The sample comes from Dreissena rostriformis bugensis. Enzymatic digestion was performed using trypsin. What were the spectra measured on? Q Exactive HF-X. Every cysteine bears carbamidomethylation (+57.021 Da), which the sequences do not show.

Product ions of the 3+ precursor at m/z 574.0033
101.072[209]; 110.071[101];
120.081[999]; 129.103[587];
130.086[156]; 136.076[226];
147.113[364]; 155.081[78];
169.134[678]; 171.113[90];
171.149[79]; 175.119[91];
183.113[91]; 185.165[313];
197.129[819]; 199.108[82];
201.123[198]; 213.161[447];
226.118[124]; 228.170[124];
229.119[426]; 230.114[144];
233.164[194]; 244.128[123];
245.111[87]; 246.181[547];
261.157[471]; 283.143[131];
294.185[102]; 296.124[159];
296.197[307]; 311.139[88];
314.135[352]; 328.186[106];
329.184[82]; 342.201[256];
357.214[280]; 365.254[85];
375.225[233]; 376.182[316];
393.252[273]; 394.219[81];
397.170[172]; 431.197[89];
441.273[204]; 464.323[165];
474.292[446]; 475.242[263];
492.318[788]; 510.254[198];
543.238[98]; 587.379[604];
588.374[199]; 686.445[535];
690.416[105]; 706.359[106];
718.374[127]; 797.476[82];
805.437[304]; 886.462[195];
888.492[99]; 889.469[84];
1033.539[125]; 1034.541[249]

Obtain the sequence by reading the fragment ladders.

The uncharged mass of the precursor at m/z 574.0033 (3+) is 1718.988 Da.

Beginning at water plus a proton (19.018), read the y ions from the C-terminus:
y1 147.113: +128.095 = K
y2 246.181: +99.068 = V
y3 375.225: +129.044 = E
y4 474.292: +99.067 = V
y5 587.379: +113.087 = L/I
y6 686.445: +99.066 = V
MH+ exceeds the last y ion by 1033.55, corresponding to an unresolved gap

b ions in order from the N-terminus, measured from a proton (1.007):
b2 197.129: +196.122 = a mass that would fit P + V
b3 296.197: +99.068 = V
b4 393.252: +97.055 = P
b5 492.318: +99.066 = V
b7 690.416: +198.098 = a mass that would fit P + T
b8 805.437: +115.021 = D
b10 1034.541: +229.104 = a mass that would fit Q + T

So far the sequence reads {196.122}VPV{198.098}D{229.104}VLVEVK, with masses in place of the unread parts. Mass does not tell L from I, so L stands for either.

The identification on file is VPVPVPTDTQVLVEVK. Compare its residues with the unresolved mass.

VP weighs 196.121, for the gap of 196.122.
PT weighs 198.100, for the gap of 198.098.
TQ weighs 229.106, for the gap of 229.104.
Total: 1718.982 Da calculated, 1718.988 Da from the precursor.

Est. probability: 98%
Annotated peaks: 101.07 Imm-Q | 129.10 y1-H2O | 130.09 y1-NH3 | 147.11 y1 | 169.13 a2 | 171.11 PT-CO internal | 185.17 VL-CO internal | 197.13 b2 | 199.11 PT internal | 201.12 VE-CO internal | 213.16 VL internal | 228.17 y2-H2O | 229.12 VE internal | 230.11 TQ internal | 246.18 y2 | 296.12 PTD-H2O internal | 296.20 b3 | 314.14 PTD internal | 328.19 VEV internal | 329.18 TQV internal | 342.20 LVE internal | 357.21 y3-H2O | 365.25 a4 | 375.23 y3 | 393.25 b4 | 441.27 VLVE internal | 464.32 a5 | 474.29 y4 | 492.32 b5 | 510.25 PVPTD internal | 543.24 PTDTQ internal | 587.38 y5 | 686.45 y6 | 690.42 b7 | 797.48 y7-NH3 | 805.44 b8 | 888.49 b9-H2O | 1034.54 b10